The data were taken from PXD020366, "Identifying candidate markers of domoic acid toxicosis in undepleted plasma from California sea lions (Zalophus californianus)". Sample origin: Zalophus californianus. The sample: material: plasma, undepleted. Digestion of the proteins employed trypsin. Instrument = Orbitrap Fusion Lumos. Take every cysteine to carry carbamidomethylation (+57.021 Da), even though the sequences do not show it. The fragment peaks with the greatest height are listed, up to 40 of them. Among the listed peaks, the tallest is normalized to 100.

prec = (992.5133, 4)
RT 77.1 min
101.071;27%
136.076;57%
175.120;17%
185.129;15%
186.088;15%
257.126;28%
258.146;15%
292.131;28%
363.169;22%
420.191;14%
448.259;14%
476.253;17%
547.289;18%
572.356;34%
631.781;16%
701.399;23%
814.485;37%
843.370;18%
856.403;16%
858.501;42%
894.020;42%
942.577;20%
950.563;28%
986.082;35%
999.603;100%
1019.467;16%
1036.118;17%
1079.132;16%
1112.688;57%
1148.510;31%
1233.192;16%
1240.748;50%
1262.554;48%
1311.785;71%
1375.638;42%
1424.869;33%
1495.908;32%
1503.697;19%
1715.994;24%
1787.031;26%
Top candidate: AGQYLADHYENLQGSYSVAIAGYALAQLGKLEGNLLR (prob. 0.99)
Modified residues: none; Elemental formula: C178H276N48O55; Calculated monoisotopic mass: 3966.0276 Da; Error: -0.9 ppm; From protein: Complement C3 (C3, A0A6J2C6Z1); Residues: 1171-1207; Neutral mass: 3966.024 Da; Order not shown by the fragments: A1-Q3, L5-H8, G14-Y16, S17-V18, G22-Y23, G33-L36
Fragment assignments: 101.071 a2, 136.076 Y immonium, 175.120 y1, 185.129 int LA, 186.088 int GQ, 257.126 b3, 258.146 int SVA, 292.131 int QY, 363.169 int AGYA, 420.191 b4, 476.253 int QYLA, 572.356 y5, 631.781 b11^2, 701.399 y6, 814.485 y7, 856.403 b8, 858.501 y16^2, 894.020 y17^2, 942.577 y8, 950.563 y18^2, 986.082 y19^2, 999.603 y9, 1019.467 b9, 1079.132 y21^2, 1112.688 y10, 1148.510 b10, 1240.748 y11, 1262.554 b11, 1311.785 y12, 1375.638 b12, 1424.869 y13, 1495.908 y14, 1503.697 b13, 1715.994 y16, 1787.031 y17